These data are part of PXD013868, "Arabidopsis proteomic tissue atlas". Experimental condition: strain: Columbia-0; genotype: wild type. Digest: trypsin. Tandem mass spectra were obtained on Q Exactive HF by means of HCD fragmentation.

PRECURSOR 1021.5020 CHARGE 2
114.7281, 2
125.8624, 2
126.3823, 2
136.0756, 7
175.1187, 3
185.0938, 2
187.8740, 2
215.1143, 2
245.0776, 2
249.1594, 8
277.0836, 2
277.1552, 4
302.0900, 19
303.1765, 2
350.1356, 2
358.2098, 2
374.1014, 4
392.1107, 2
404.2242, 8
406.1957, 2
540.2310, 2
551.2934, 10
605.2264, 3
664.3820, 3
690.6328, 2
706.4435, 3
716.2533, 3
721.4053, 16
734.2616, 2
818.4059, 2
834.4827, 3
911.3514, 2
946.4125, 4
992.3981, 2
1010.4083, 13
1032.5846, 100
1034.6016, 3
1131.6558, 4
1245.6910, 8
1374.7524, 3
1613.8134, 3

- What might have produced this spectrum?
  LYEM[Oxidation]DENVPTLGLFTQR [high]

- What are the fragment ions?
  y1 +R at 175.1187, y2 +Q at 303.1765, y3 +T at 404.2242, y4 +F at 551.2934, y5 +L at 664.3820, y6 +G at 721.4053, y7 +L at 834.4827, y9 +PT at 1032.5846, y10 +V at 1131.6558, y11 +N at 1245.6910, y12 +E at 1374.7524, b2 +LY at 277.1552, b3 +E at 406.1957, b7 at 911.3514, b8 +V at 1010.4083, b8-CH4SO at 946.4125, b8-H2O at 992.3981, a2 at 249.1594, internal-DE at 245.0776, internal-EM[Oxidation] at 277.0836, internal-EM[Oxidation]D-H2O at 374.1014, internal-EM[Oxidation]D at 392.1107, imm(Y) at 136.0756

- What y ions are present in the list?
  y1, y2, y3, y4, y5, y6, y7, y9, y10, y11 and y12.

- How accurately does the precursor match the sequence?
  A theoretical m/z of 1021.4986 puts the error at +3.3 ppm.

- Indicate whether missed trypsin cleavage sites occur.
  There are none.